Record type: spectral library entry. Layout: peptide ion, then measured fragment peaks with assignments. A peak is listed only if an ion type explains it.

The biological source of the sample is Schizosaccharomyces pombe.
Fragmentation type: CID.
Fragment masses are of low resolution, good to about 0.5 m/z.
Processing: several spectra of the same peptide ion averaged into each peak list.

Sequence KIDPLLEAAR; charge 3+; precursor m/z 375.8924
175.2 : 16 y_1
223.8 : 8 y_4++
246.2 : 21 y_2
280.2 : 70 y_5++
284.3 : 17 b_5++
317.3 : 42 y_3
339.2 : 27 b_3-H2O
340.9 : 79 b_6++
357.1 : 100 b_3
405.2 : 37 b_7++
441.0 : 26 b_8++
446.2 : 97 y_4
447.4 : 14 y_4 13C
454.3 : 16 b_4
476.2 : 11 b_9++
559.3 : 40 y_5
567.4 : 92 b_5
568.4 : 20 b_5 13C
680.4 : 26 b_6
Conf.: 0.99